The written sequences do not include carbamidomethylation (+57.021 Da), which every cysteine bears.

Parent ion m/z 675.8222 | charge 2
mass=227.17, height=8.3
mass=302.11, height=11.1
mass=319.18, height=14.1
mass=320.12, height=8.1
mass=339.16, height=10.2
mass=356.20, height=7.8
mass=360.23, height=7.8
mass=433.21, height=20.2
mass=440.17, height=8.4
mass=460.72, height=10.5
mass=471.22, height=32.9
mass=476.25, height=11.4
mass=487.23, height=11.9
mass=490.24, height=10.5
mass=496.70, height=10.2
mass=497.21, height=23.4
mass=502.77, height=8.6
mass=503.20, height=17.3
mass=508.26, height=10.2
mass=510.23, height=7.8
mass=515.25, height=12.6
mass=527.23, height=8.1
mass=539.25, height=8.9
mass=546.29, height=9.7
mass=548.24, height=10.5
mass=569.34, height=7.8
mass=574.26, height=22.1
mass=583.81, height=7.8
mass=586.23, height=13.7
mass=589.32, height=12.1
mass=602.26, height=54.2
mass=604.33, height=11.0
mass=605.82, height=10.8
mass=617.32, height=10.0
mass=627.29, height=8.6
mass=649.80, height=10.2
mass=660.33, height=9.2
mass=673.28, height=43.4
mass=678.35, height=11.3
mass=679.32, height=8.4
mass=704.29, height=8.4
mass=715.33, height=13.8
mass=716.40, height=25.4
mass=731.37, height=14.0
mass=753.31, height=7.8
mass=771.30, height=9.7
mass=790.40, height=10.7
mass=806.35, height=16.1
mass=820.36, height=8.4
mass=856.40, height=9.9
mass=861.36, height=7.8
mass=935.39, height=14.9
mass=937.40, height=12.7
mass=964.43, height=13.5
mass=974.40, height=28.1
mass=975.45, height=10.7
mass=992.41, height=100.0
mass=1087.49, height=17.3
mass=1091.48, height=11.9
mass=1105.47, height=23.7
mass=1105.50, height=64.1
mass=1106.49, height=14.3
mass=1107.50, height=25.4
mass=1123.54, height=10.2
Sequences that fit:
* DAMGQVADFGLIGG 0.90
Modified residues: none; Calculated mass: 1349.6286 Da; Precursor mass error: +1.0 ppm; Matched intensity: 40%; Source protein: Glycine--tRNA ligase beta subunit (glyS, A0A0H3C804); Location: 679-692; Measured neutral mass: 1349.630 Da; Order taken from the database: D1-Q5, D8-F9, I12-G14
Marked peaks:
* 992.41 = b10
* 1105.50 = b11
* 602.26 = b6
* 673.28 = b7
* 974.40 = b10-H2O
* 433.21 = int. VADF
* 503.20 = b5
* 1087.49 = b11-H2O
* 935.39 = b9
* 731.37 = y8-H2O
* 678.35 = y7
* 771.30 = b8-NH3
* 660.33 = y7-H2O
* 320.12 = int. DFG

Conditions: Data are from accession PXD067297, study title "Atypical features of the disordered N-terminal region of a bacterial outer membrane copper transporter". Sample source (organism): Caulobacter vibrioides NA1000. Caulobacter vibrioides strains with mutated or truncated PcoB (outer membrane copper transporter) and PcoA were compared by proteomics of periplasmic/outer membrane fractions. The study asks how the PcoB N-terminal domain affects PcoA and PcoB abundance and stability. Conditions of this sample: strain: NA1000; medium: PYE. Enzyme used for proteolysis: trypsin. MS instrument: timsTOF Pro.